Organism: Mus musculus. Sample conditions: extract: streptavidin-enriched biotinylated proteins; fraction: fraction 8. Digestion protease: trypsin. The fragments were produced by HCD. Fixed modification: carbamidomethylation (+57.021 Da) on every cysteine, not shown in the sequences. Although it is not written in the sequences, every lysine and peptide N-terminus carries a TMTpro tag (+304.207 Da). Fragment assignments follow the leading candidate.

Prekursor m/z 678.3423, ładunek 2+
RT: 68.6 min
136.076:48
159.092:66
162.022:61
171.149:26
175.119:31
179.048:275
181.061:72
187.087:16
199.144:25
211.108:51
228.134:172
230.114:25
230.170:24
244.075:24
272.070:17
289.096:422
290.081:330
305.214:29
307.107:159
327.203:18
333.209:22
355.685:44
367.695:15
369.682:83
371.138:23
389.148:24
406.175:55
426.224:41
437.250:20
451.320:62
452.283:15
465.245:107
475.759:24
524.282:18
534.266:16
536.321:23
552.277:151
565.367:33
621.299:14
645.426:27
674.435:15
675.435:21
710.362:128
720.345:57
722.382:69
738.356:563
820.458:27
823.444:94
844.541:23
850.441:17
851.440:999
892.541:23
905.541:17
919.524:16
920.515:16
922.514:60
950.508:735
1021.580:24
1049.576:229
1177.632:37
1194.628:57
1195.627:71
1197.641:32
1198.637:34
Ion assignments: 179.048 (y1); 307.107 (y2); 406.175 (y3); 465.245 (b1); 552.277 (b2); 738.356 (b3); 851.440 (b4); 950.508 (b5); 1049.576 (b6); 1177.632 (b7); 289.096 (y2-H2O); 290.081 (y2-NH3); 389.148 (y3-NH3); 534.266 (b2-H2O); 720.345 (b3-H2O); 437.250 (a1); 524.282 (a2); 710.362 (a3); 823.444 (a4); 922.514 (a5); 1021.580 (a6); 171.149 (internal VV-CO); 199.144 (internal VV); 228.134 (internal VQ); 327.203 (internal VVQ); 159.092 (W immonium); 305.214 (intact tag)
Call: CSWLVVQC (confidence 0.99)
Elemental formula: C53[13C]7H95N13[15N]2O16S2
Calculated mass: 1354.6698 Da
Matched intensity: 80%
Backbone bonds with an ion: 7 of 7
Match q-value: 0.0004
Protein match: Farnesyl pyrophosphate synthase (Fdps, Q920E5)
Residues: 267-274
Organism: Mus musculus
Residues the ladder does not order: none